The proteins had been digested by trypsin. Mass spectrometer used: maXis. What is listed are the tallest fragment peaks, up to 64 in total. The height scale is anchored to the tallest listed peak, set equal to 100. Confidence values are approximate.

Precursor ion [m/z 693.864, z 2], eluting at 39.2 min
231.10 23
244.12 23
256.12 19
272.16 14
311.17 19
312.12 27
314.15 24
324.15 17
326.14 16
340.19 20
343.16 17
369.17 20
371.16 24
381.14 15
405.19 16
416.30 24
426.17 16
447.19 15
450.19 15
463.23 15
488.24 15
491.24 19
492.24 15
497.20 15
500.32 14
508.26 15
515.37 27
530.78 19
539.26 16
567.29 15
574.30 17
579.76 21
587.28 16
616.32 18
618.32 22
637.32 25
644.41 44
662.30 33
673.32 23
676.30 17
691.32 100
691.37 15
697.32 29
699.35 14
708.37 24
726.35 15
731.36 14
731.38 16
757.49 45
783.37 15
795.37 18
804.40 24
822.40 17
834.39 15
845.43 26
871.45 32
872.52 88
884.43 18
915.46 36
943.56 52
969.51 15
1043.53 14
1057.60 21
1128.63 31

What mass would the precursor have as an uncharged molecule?
With 1.00728 as the proton mass, (m/z − 1.00728) × 2 = 1385.713 Da.

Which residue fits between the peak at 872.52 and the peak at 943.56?
The gap equals 71.04 and corresponds to alanine (A), which has a residue mass of 71.04.

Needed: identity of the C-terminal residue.
Arginine, written R.

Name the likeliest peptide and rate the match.
EEANADLEVKIR
Chance of being right: 0.99

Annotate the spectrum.
416.30  y3+
515.37  y4+
644.41  y5+
757.49  y6+
872.52  y7+
943.56  y8+
1057.60  y9+
1128.63  y10+
312.12  b3-H2O+
426.17  b4-H2O+
497.20  b5-H2O+
231.10  a2+

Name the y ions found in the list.
y3, y4, y5, y6, y7, y8, y9 and y10.

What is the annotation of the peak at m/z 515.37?
m/z 515.37: y4+, the last 4 residues (VKIR), charge 1+.

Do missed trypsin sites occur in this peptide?
The count is 1, after K10.

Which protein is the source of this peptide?
Keratin, type I cytoskeletal 14 (KRT14, P02533, Homo sapiens), residues 137 to 148; number of other genes with the same peptide: 1.